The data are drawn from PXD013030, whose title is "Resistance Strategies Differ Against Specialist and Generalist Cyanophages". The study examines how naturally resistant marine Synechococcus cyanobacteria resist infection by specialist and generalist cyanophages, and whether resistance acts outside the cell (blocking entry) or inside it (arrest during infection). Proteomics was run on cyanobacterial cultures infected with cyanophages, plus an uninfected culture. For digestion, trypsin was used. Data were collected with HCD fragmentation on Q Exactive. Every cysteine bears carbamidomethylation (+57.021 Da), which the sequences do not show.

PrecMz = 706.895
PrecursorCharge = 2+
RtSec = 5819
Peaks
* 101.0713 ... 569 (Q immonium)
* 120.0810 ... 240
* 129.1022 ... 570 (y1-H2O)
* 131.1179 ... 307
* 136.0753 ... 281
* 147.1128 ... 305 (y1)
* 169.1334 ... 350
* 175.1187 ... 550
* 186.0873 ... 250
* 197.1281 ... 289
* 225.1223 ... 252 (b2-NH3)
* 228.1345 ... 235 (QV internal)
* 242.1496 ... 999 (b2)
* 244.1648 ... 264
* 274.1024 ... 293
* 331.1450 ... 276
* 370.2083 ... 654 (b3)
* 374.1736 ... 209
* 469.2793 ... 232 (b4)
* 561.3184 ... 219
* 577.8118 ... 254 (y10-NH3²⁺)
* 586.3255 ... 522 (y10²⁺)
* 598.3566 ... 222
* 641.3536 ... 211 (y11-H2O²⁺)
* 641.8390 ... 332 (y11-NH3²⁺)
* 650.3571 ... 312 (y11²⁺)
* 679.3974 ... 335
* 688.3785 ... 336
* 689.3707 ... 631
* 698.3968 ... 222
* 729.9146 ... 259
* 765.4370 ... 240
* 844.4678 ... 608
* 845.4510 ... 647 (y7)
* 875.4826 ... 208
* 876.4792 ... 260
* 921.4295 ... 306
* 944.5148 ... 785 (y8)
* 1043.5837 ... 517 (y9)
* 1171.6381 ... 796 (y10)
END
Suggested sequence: IQQVVNELRGEK
ID confidence: very high
Not ruled out: none close
PTMs: none
Formula: C60H105N19O20
Calculated monoisotopic mass: 1411.7783 Da
Explained intensity: 53%
Bonds covered: 6 of 11
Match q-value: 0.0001
Precursor neutral mass: 1411.775 Da
Order taken from the database: N6-E11